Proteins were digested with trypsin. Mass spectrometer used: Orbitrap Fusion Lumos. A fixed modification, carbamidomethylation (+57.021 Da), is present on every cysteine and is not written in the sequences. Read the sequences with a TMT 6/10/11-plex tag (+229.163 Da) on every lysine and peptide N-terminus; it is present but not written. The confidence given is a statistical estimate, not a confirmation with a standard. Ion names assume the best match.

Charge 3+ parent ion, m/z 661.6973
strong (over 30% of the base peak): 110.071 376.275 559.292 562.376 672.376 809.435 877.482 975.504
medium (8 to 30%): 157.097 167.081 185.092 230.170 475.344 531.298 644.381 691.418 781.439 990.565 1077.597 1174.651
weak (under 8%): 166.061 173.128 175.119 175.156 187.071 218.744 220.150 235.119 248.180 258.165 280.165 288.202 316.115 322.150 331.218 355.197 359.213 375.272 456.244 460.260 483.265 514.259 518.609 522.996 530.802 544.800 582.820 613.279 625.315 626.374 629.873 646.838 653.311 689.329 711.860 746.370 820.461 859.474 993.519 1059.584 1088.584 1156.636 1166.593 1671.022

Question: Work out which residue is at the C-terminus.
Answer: That is lysine (K).

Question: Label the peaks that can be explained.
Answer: y1 +K (376.275); y2 +V (475.344); y3 +S (562.376); y4 +E (691.418); y5 +E (820.461); y6 +G (877.482); y7 +L (990.565); y8 +S (1077.597); y9 +P (1174.651); b1 +E (359.213); b3 +EA (559.292); b4 +I (672.376); b5 +H (809.435); b7 +PS (993.519); b10^2 +LGE (646.838); y6-18 (859.474); y8-18 (1059.584); y9-18 (1156.636); b7-18 (975.504); b8-18 (1088.584); b8-18^2 (544.800); a1 (331.218); a2 (460.260); a3 (531.298); a4 (644.381); a5 (781.439); int PS-28 (157.097); int PS-18 (167.081); int PS (185.092); int GE (187.071); int HP (235.119); int GEE (316.115); int HPS (322.150); int PSLG (355.197); int PSLGEE (613.279); immonium H (110.071); cleaved tag (230.170)

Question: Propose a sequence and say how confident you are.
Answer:
  EEAIHPSLGEESVK (confidence 0.99)

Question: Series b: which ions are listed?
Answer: b1, b3, b4, b5, b7 and b10.

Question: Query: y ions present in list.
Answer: y1, y2, y3, y4, y5, y6, y7, y8 and y9.